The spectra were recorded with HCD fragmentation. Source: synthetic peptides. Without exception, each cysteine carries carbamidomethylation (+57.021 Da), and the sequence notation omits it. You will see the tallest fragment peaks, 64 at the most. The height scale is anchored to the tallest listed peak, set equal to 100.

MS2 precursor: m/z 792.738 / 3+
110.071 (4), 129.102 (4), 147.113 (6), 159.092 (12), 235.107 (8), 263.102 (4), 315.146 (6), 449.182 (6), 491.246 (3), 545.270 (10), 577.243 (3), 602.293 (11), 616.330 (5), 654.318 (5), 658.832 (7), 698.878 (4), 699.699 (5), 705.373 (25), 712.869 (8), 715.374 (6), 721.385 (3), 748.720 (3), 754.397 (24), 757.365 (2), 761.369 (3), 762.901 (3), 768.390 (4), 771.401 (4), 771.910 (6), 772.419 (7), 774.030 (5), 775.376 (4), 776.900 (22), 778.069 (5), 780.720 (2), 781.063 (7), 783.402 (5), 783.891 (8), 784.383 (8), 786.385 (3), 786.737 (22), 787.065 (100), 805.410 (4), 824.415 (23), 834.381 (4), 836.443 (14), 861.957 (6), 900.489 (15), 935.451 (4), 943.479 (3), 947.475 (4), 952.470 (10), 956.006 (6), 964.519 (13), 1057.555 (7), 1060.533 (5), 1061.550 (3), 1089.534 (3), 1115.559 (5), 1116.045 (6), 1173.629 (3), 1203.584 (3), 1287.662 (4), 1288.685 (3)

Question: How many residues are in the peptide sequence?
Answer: It has 19 residues.

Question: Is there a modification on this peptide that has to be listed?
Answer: No, nothing to report.

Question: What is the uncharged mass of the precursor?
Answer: 2375.192 Da, which is the difference m/z − 1.00728 multiplied by 3.

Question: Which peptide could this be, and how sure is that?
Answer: DFWQKELLINHQGIYTNEK, probability 0.99

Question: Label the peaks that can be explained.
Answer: y(1) 147.113 | y(4) 491.246 | y(5) 654.318 | y(7) 824.415 | y(8) 952.470 | y(9) 1089.534 | y(9)^2+ 545.270 | y(10) 1203.584 | y(10)^2+ 602.293 | y(11)^2+ 658.832 | y(12)^2+ 715.374 | y(13)^2+ 771.910 | y(14)^2+ 836.443 | y(15)^2+ 900.489 | y(16)^2+ 964.519 | y(17)^2+ 1057.555 | y(17)^3+ 705.373 | y(18)^3+ 754.397 | b(2) 263.102 | b(3) 449.182 | b(4) 577.243 | b(6) 834.381 | b(7) 947.475 | b(8) 1060.533 | b(9) 1173.629 | b(10) 1287.662 | b(11)^2+ 712.869 | b(12)^2+ 776.900 | b(13)^2+ 805.410 | b(14)^2+ 861.957 | b(15)^2+ 943.479 | b(18)^2+ 1115.559 | y(1)-18 129.102 | y(8)-17 935.451 | y(13)-18^2+ 762.901 | y(16)-17^2+ 956.006 | b(12)-17^2+ 768.390 | a(2) 235.107 | precursor-18^3+ 786.737 | precursor-17^3+ 787.065 | int WQ 315.146 | imm(H) 110.071 | imm(W) 159.092 | y(13)^2+ isotope 772.419